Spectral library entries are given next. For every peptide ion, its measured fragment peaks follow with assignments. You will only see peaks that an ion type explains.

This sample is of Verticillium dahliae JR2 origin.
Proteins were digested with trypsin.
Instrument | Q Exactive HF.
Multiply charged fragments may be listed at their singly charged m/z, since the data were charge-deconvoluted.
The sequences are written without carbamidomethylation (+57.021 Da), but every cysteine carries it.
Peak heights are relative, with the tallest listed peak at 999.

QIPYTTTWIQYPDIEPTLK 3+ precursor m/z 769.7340
1203.63 (70) "y10"
1186.60 (127) "y10-NH3"
1075.57 (295) "y9"
991.49 (171) "b8"
912.50 (999) "y8"
815.45 (163) "y7"
787.39 (73) "b7-H2O"
750.35 (69) "int PYTTTW"
700.42 (123) "y6"
587.34 (79) "y5"
458.30 (554) "y4"
455.22 (114) "int PDIE"
399.22 (84) "y7-H2O^2+"
362.17 (117) "int PYT"
328.15 (234) "int EPT"
310.14 (285) "int EPT-H2O"
261.12 (83) "int PY"
242.15 (179) "b2"
227.10 (190) "int EP"
214.16 (326) "a2"
213.09 (137) "int PD"
159.09 (321) "immonium W"
ID confidence: 99%

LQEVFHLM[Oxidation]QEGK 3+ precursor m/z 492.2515
858.41 (161) "y7"
794.41 (299) "y7-CH4SO"
721.35 (412) "y6"
657.36 (332) "y6-CH4SO"
608.28 (245) "y5"
544.27 (461) "y9-NH3^2+"
503.25 (117) "y8^2+"
333.18 (121) "y3"
315.17 (217) "y3-H2O"
242.15 (281) "b2"
225.12 (277) "b2-NH3"
204.13 (714) "y2"
186.12 (325) "y2-H2O"
147.11 (249) "y1"
130.09 (248) "y1-NH3"
129.10 (890) "y1-H2O"
120.08 (999) "immonium F"
110.07 (515) "immonium H"
ID confidence: 99%